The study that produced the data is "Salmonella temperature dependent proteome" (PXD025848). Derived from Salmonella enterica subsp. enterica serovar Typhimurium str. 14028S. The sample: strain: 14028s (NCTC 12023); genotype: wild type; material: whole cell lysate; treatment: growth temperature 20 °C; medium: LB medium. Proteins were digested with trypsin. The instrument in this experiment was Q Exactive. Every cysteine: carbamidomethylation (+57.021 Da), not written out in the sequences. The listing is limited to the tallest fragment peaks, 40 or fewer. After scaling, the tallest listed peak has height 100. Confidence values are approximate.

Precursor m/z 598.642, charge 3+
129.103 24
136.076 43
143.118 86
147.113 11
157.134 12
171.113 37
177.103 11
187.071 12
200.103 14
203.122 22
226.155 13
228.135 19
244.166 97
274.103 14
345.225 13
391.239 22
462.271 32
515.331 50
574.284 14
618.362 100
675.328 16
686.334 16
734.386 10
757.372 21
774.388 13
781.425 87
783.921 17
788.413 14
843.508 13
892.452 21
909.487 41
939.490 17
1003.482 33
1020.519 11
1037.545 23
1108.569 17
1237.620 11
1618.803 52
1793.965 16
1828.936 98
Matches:
  AVGESLEAQQYGVAFPK 0.99
Share of listed intensity explained: 65%
Cleavages seen: 12 of 16
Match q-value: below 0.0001
Measured neutral mass: 1792.904 Da
Annotation: 147.113: y1+ | 244.166: y2+ | 391.239: y3+ | 462.271: y4+ | 618.362: y6+ | 781.425: y7+ | 909.487: y8+ | 1037.545: y9+ | 1108.569: y10+ | 1237.620: y11+ | 171.113: b2+ | 228.135: b3+ | 686.334: b7+ | 757.372: b8+ | 129.103: y1-H2O+ | 226.155: y2-H2O+ | 892.452: y8-NH3+ | 1020.519: y9-NH3+ | 143.118: a2+ | 187.071: int(GE) | 200.103: int(AQ) | 274.103: int(GES) | 136.076: imm Y